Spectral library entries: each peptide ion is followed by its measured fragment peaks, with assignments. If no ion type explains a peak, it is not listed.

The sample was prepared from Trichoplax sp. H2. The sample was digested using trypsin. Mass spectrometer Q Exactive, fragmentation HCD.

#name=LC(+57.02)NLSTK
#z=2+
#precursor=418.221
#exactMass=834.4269
60.045[22] imm. S
74.060[12] imm. T
84.081[248] imm. K-NH3
86.097[1000] imm. L/I
87.056[70] imm. N
129.102[304] y1-H2O
130.086[82] y1-NH3
133.043[11] imm. C(cam)
147.113[129] y1
246.126[23] a2
248.159[19] y2
274.121[57] b2
335.192[66] y3
388.165[19] b3
409.214[44] precursor-H2O++
448.274[39] y4
562.319[92] y5
722.348[22] y6
Estimated probability: 0.99

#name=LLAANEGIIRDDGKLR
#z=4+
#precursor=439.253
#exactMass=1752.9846
143.081[294] int. AA
157.133[406] int. LA-CO
175.119[864] y1
185.128[154] int. LA
186.087[283] int. AN
199.180[1000] a2
227.175[162] b2
237.161[102] y4++
244.091[69] int. NE
257.125[70] int. AAN
473.318[141] y4
486.777[321] y8++
543.327[72] y9++
571.832[769] y10++
636.353[383] y11++
684.867[159] y12-NH3++
693.375[810] y12++
720.383[99] y13-NH3++
728.898[313] y13++
729.399[364] y13++ iso1
764.411[90] y14++
Estimated probability: 0.99